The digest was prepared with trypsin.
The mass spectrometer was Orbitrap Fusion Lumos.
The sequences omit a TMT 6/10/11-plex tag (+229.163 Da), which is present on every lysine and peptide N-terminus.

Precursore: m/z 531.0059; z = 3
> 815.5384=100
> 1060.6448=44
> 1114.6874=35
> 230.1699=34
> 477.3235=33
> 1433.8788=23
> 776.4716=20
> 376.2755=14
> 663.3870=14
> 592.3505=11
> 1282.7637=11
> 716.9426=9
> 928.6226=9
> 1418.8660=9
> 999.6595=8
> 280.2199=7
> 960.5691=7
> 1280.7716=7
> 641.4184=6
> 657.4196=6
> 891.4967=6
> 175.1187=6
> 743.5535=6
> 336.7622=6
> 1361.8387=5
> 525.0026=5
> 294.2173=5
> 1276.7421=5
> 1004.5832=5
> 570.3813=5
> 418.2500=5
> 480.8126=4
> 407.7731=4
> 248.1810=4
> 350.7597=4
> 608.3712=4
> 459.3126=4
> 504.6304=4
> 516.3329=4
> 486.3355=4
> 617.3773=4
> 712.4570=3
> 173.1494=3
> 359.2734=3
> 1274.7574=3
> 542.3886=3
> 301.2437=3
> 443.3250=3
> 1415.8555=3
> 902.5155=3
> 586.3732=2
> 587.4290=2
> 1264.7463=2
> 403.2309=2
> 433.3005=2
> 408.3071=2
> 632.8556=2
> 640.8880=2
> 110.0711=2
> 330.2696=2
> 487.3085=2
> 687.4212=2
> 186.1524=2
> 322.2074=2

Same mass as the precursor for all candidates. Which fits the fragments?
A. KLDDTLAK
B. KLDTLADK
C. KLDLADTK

Option C. The counts of b and y ions that match are 9 for A, 9 for B and 15 for C.

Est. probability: 99%
Fragment annotation: 230.1699 intact tag, 294.2173 b1 2+, 350.7597 b2 2+, 376.2755 y1, 459.3126 y2-H2O, 477.3235 y2, 525.0026 prec-H2O 3+, 587.4290 b1, 592.3505 y3, 608.3712 b7 2+, 663.3870 y4, 776.4716 y5, 815.5384 b3, 891.4967 y6, 928.6226 b4, 999.6595 b5, 1004.5832 y7, 1114.6874 b6